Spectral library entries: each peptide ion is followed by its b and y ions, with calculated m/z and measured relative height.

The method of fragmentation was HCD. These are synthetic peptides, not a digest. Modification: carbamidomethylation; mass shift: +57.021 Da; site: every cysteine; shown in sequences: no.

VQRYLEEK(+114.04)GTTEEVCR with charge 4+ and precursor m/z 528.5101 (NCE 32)
m/z=175.119; y=22; assignment=y1
m/z=228.134; y=7; assignment=b2
m/z=274.153; y=4; assignment=b4²⁺
m/z=335.150; y=58; assignment=y2
m/z=384.235; y=11; assignment=b3
m/z=395.216; y=5; assignment=b6²⁺
m/z=434.218; y=74; assignment=y3
m/z=459.738; y=5; assignment=b7²⁺
m/z=547.299; y=18; assignment=b4
m/z=563.261; y=100; assignment=y4
m/z=580.807; y=8; assignment=b8²⁺
m/z=597.283; y=11; assignment=y9²⁺
m/z=609.317; y=5; assignment=b9²⁺
m/z=660.383; y=32; assignment=b5
m/z=692.303; y=50; assignment=y5
m/z=789.425; y=26; assignment=b6
m/z=793.351; y=30; assignment=y6
m/z=894.399; y=7; assignment=y7
m/z=918.468; y=24; assignment=b7
m/z=951.420; y=31; assignment=y8

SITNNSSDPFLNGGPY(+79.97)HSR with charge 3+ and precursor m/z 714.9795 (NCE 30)
m/z=175.119; y=7; assignment=y1
m/z=201.123; y=37; assignment=b2
m/z=262.151; y=6; assignment=y2
m/z=302.171; y=6; assignment=b3
m/z=370.150; y=5; assignment=y5²⁺
m/z=398.661; y=5; assignment=y6²⁺
m/z=427.171; y=13; assignment=y7²⁺
m/z=484.193; y=16; assignment=y8²⁺
m/z=540.735; y=7; assignment=y9²⁺
m/z=662.795; y=100; assignment=y11²⁺
m/z=720.309; y=12; assignment=y12²⁺
m/z=739.292; y=19; assignment=y5
m/z=763.825; y=22; assignment=y13²⁺
m/z=796.314; y=20; assignment=y6
m/z=807.341; y=27; assignment=y14²⁺
m/z=853.335; y=36; assignment=y7
m/z=864.362; y=21; assignment=y15²⁺
m/z=921.384; y=13; assignment=y16²⁺
m/z=967.378; y=46; assignment=y8
m/z=971.908; y=28; assignment=y17²⁺
m/z=1080.462; y=19; assignment=y9
m/z=1324.583; y=24; assignment=y11

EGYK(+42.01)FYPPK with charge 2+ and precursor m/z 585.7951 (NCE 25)
m/z=147.113; y=4; assignment=y1
m/z=187.071; y=1; assignment=b2
m/z=244.166; y=16; assignment=y2
m/z=341.218; y=100; assignment=y3
m/z=411.231; y=6; assignment=y6²⁺
m/z=492.763; y=12; assignment=y7²⁺
m/z=504.282; y=18; assignment=y4
m/z=520.240; y=2; assignment=b4
m/z=521.274; y=2; assignment=y8²⁺
m/z=651.350; y=29; assignment=y5
m/z=667.309; y=2; assignment=b5
m/z=821.456; y=11; assignment=y6
m/z=830.372; y=6; assignment=b6
m/z=927.425; y=1; assignment=b7
m/z=984.519; y=3; assignment=y7
m/z=1041.540; y=1; assignment=y8

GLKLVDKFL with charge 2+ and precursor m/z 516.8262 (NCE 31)
m/z=132.102; y=20; assignment=y1
m/z=171.113; y=25; assignment=b2
m/z=279.170; y=74; assignment=y2
m/z=299.208; y=20; assignment=b3
m/z=377.745; y=9; assignment=b7²⁺
m/z=407.265; y=22; assignment=y3
m/z=412.292; y=71; assignment=b4
m/z=431.773; y=100; assignment=y7²⁺
m/z=451.279; y=71; assignment=b8²⁺
m/z=488.315; y=10; assignment=y8²⁺
m/z=511.360; y=32; assignment=b5
m/z=522.292; y=31; assignment=y4
m/z=621.361; y=53; assignment=y5
m/z=626.387; y=28; assignment=b6
m/z=734.445; y=65; assignment=y6
m/z=754.482; y=31; assignment=b7
m/z=862.540; y=22; assignment=y7
m/z=901.551; y=10; assignment=b8

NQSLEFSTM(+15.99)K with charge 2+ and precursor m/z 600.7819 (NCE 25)
m/z=147.113; y=7; assignment=y1
m/z=243.109; y=71; assignment=b2
m/z=294.148; y=9; assignment=y2
m/z=330.141; y=14; assignment=b3
m/z=395.196; y=12; assignment=y3
m/z=443.225; y=3; assignment=b4
m/z=482.228; y=22; assignment=y4
m/z=543.760; y=7; assignment=y9²⁺
m/z=572.267; y=6; assignment=b5
m/z=629.296; y=36; assignment=y5
m/z=719.336; y=2; assignment=b6
m/z=758.339; y=38; assignment=y6
m/z=871.423; y=32; assignment=y7
m/z=958.455; y=100; assignment=y8
m/z=1054.451; y=1; assignment=b9
m/z=1086.514; y=1; assignment=y9

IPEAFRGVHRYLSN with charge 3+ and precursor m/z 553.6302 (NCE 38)
m/z=133.061; y=17; assignment=y1
m/z=211.144; y=4; assignment=b2
m/z=220.093; y=6; assignment=y2
m/z=395.204; y=1; assignment=y6²⁺
m/z=496.240; y=1; assignment=y4
m/z=551.299; y=3; assignment=y9²⁺
m/z=624.833; y=8; assignment=y10²⁺
m/z=652.341; y=22; assignment=y5
m/z=660.352; y=67; assignment=y11²⁺
m/z=663.857; y=6; assignment=b11²⁺
m/z=724.873; y=100; assignment=y12²⁺
m/z=773.400; y=92; assignment=y13²⁺
m/z=789.400; y=5; assignment=y6
m/z=945.490; y=6; assignment=y8

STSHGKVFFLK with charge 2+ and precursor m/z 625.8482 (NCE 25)
m/z=147.113; y=36; assignment=y1
m/z=189.087; y=5; assignment=b2
m/z=260.197; y=21; assignment=y2
m/z=407.265; y=10; assignment=y3
m/z=413.178; y=16; assignment=b4
m/z=422.719; y=2; assignment=b8²⁺
m/z=470.199; y=6; assignment=b5
m/z=488.292; y=40; assignment=y8²⁺
m/z=496.253; y=13; assignment=b9²⁺
m/z=531.808; y=55; assignment=y9²⁺
m/z=552.795; y=33; assignment=b10²⁺
m/z=554.334; y=10; assignment=y4
m/z=582.332; y=11; assignment=y10²⁺
m/z=598.294; y=100; assignment=b6
m/z=653.402; y=7; assignment=y5
m/z=697.363; y=10; assignment=b7
m/z=781.497; y=4; assignment=y6
m/z=838.519; y=36; assignment=y7
m/z=844.431; y=10; assignment=b8
m/z=975.577; y=7; assignment=y8
m/z=991.500; y=21; assignment=b9
m/z=1062.609; y=8; assignment=y9
m/z=1104.584; y=31; assignment=b10

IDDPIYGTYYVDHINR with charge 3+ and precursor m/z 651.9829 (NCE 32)
m/z=175.119; y=15; assignment=y1
m/z=229.118; y=45; assignment=b2
m/z=270.156; y=5; assignment=y4²⁺
m/z=289.162; y=20; assignment=y2
m/z=327.670; y=5; assignment=y5²⁺
m/z=344.145; y=36; assignment=b3
m/z=377.204; y=5; assignment=y6²⁺
m/z=402.246; y=18; assignment=y3
m/z=441.198; y=24; assignment=b4
m/z=458.735; y=18; assignment=y7²⁺
m/z=539.305; y=93; assignment=y4
m/z=540.267; y=18; assignment=y8²⁺
m/z=554.282; y=6; assignment=b5
m/z=590.791; y=18; assignment=y9²⁺
m/z=619.302; y=51; assignment=y10²⁺
m/z=654.332; y=64; assignment=y5
m/z=700.833; y=100; assignment=y11²⁺
m/z=717.345; y=2; assignment=b6
m/z=753.400; y=57; assignment=y6
m/z=757.375; y=19; assignment=y12²⁺
m/z=805.902; y=40; assignment=y13²⁺
m/z=863.415; y=5; assignment=y14²⁺
m/z=916.464; y=69; assignment=y7
m/z=920.929; y=4; assignment=y15²⁺
m/z=1079.527; y=44; assignment=y8
m/z=1180.575; y=19; assignment=y9
m/z=1237.596; y=67; assignment=y10
m/z=1400.659; y=58; assignment=y11
m/z=1513.743; y=6; assignment=y12

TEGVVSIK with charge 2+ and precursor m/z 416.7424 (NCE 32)
m/z=147.113; y=36; assignment=y1
m/z=231.098; y=85; assignment=b2
m/z=260.197; y=18; assignment=y2
m/z=288.119; y=12; assignment=b3
m/z=347.229; y=48; assignment=y3
m/z=387.187; y=3; assignment=b4
m/z=446.297; y=30; assignment=y4
m/z=545.366; y=5; assignment=y5
m/z=602.387; y=100; assignment=y6
m/z=731.430; y=19; assignment=y7

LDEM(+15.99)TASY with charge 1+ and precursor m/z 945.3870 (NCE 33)
m/z=182.081; y=7; assignment=y1
m/z=229.118; y=55; assignment=b2
m/z=269.113; y=20; assignment=y2
m/z=340.150; y=10; assignment=y3
m/z=358.161; y=100; assignment=b3
m/z=441.198; y=19; assignment=y4
m/z=505.196; y=57; assignment=b4
m/z=588.233; y=45; assignment=y5
m/z=606.244; y=19; assignment=b5
m/z=677.281; y=12; assignment=b6
m/z=764.313; y=7; assignment=b7

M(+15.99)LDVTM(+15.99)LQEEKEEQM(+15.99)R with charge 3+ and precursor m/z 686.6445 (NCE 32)
m/z=175.119; y=12; assignment=y1
m/z=261.127; y=61; assignment=b2
m/z=376.154; y=47; assignment=b3
m/z=418.700; y=9; assignment=y6²⁺
m/z=450.213; y=14; assignment=y3
m/z=475.222; y=5; assignment=b4
m/z=483.221; y=5; assignment=y7²⁺
m/z=576.270; y=9; assignment=b5
m/z=579.255; y=14; assignment=y4
m/z=611.772; y=14; assignment=y9²⁺
m/z=668.314; y=21; assignment=y10²⁺
m/z=708.298; y=21; assignment=y5
m/z=741.832; y=26; assignment=y11²⁺
m/z=792.356; y=73; assignment=y12²⁺
m/z=836.389; y=26; assignment=b7
m/z=841.890; y=36; assignment=y13²⁺
m/z=899.403; y=100; assignment=y14²⁺
m/z=955.945; y=20; assignment=y15²⁺
m/z=965.436; y=15; assignment=y7
m/z=1094.478; y=18; assignment=y8
m/z=1222.533; y=9; assignment=b10
m/z=1335.621; y=5; assignment=y10